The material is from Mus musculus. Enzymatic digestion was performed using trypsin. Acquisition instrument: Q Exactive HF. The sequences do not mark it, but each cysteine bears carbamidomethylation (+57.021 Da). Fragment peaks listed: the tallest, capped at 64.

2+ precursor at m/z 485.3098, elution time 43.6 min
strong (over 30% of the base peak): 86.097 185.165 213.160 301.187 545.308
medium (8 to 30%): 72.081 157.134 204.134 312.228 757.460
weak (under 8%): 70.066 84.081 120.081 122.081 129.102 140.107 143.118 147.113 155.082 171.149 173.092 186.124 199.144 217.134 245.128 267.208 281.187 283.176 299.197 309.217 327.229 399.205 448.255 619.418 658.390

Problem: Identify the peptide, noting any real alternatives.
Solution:
#1 LVVLPFPGK	near certain

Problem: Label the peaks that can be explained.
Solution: {"imm P": 70.066, "imm V": 72.081, "imm K-NH3": 84.081, "imm L/I": 86.097, "imm F": 120.081, "y1-H2O": 129.102, "y1": 147.113, "internal PG": 155.082, "internal VV-CO": 171.149, "a2": 185.165, "y2-H2O": 186.124, "internal VV": 199.144, "y2": 204.134, "b2": 213.160, "internal PF-CO": 217.134, "internal PF": 245.128, "y3-H2O": 283.176, "y3": 301.187, "b3": 312.228, "internal PFPG": 399.205, "y4": 448.255, "y5": 545.308, "y6": 658.390, "y7": 757.460}